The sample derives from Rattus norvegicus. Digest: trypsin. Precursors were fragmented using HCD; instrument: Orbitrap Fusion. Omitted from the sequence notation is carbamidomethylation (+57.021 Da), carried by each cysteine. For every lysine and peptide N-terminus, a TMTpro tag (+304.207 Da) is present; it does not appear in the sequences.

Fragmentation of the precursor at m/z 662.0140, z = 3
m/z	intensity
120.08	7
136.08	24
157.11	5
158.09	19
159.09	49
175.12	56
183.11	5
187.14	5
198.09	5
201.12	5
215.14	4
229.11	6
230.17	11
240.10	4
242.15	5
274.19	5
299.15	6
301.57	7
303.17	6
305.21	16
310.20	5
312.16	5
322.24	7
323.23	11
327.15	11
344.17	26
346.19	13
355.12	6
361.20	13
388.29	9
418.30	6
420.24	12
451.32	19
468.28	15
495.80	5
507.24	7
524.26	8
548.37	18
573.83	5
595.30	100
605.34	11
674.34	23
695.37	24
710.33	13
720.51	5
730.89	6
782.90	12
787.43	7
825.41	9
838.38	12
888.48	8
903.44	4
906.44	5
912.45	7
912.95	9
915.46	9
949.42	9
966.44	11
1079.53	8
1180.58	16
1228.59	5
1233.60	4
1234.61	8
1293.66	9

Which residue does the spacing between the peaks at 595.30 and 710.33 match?
The gap amounts to 115.03; the matching residue is aspartate (D) at residue mass 115.03.

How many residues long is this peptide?
Residue count: 13.

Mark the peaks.
- y1 +R, 175.12
- y2 +W, 361.20
- y3 +Y, 524.26
- y4 +A, 595.30
- y5 +D, 710.33
- y6 +Q, 838.38
- y7 +Q, 966.44
- y8 +L, 1079.53
- y9 +T, 1180.58
- y10 +I, 1293.66
- y12(2+) +RD, 782.90
- b1 +D, 420.24
- b3(2+) +RD, 346.19
- b7(2+), 573.83
- b9(2+) +QD, 695.37
- b10(2+) +A, 730.89
- y1-H2O, 157.11
- y1-NH3, 158.09
- y2-NH3, 344.17
- y3-NH3, 507.24
- y7-NH3, 949.42
- b3-NH3, 674.34
- b4-NH3, 787.43
- b5-NH3, 888.48
- internal IT-CO, 187.14
- internal IT, 215.14
- internal LQ, 242.15
- Y immonium, 136.08
- W immonium, 159.09
- whole tag, 305.21

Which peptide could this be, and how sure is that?
DRDITLQQDAYWR
Confidence: very strong
Competing matches: nothing close

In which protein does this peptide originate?
Microtubule-associated protein 1A (Map1a, P34926), residues 1653 to 1665; number of other genes with the same peptide: 1.

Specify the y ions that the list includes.
y1, y2, y3, y4, y5, y6, y7, y8, y9, y10 and y12.